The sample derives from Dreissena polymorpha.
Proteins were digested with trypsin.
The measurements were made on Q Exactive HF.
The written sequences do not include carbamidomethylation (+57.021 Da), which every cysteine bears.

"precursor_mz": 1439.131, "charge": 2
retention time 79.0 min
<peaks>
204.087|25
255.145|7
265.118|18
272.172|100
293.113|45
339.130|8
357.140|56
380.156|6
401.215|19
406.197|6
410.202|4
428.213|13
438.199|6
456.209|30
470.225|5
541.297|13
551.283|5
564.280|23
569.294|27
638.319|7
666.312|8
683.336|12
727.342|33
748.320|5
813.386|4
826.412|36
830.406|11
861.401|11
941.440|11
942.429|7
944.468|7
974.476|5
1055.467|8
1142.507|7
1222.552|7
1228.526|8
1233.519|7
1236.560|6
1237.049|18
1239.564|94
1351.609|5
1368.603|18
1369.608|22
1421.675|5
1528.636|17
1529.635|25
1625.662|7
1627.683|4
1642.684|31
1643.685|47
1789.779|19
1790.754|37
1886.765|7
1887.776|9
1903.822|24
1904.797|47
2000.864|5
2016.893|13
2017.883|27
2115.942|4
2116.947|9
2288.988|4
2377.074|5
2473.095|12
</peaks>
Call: YEIPSGDVLNFNCEPSNDVYYEPR (99%)
Calculated mass: 2876.2599 Da
Cleavages seen: 18 of 23
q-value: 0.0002
Residues whose order the peaks leave open: Y1-E2, P4-D7, P23-R24
Assigned peaks: y2 at 272.172; y3 at 401.215; y4 at 564.280; y5 at 727.342; y6 at 826.412; y7 at 941.440; y8 at 1055.467; y9 at 1142.507; y10 at 1239.564; y11 at 1368.603; y12 at 1528.636; y13 at 1642.684; y14 at 1789.779; y15 at 1903.822; y16 at 2016.893; y17 at 2115.942; y21++ at 1236.560; b2 at 293.113; b3 at 406.197; b8 at 861.401; b9 at 974.476; y2-NH3 at 255.145; y10-NH3 at 1222.552; y13-NH3 at 1625.662; y15-NH3 at 1886.765; a2 at 265.118; int PSGD at 357.140; int PSGDV at 456.209; int PSGDVL at 569.294; y11 13C at 1369.608; y12 13C at 1529.635; y13 13C at 1643.685; y15-NH3 13C at 1887.776; y16 13C at 2017.883; y17 13C at 2116.947